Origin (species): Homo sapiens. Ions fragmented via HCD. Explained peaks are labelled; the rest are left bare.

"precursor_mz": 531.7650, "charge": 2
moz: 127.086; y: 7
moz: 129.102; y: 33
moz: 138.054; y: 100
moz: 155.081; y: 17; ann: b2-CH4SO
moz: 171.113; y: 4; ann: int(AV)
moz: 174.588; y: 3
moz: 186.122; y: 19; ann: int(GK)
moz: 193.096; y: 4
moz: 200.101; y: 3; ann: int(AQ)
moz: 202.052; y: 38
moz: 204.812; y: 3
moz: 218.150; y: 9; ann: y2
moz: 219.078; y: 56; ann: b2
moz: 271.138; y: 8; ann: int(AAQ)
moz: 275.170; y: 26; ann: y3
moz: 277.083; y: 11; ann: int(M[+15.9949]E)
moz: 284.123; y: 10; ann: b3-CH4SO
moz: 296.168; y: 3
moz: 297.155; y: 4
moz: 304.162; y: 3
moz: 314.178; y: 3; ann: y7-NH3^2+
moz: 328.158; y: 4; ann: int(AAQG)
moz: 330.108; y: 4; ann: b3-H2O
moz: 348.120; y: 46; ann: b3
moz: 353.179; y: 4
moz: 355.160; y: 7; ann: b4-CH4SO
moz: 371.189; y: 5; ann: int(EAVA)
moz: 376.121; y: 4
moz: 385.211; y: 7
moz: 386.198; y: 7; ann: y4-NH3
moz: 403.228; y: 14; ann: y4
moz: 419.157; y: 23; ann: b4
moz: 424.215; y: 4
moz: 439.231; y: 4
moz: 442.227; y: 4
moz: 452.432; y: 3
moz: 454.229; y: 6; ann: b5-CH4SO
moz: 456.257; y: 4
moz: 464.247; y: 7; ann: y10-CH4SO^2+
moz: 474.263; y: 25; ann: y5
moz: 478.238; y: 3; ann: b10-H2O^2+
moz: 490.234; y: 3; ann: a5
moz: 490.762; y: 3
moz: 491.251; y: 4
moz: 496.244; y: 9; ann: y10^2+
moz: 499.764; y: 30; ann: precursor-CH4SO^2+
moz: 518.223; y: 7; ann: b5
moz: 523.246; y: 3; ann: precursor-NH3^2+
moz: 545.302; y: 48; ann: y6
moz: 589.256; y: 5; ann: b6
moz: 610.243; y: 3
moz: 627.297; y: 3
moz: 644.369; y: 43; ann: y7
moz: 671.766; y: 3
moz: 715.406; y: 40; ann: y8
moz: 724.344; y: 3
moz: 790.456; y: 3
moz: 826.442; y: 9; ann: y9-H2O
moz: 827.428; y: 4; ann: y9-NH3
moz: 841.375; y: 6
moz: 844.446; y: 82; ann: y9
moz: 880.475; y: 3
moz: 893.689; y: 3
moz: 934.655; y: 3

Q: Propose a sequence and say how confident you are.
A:
- AM[+15.9949]EAVAAQGKA (firm)

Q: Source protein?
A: Phosphoglycerate mutase 2 (PGAM2, P15259), residues 242 to 252 (shared; other genes: 1).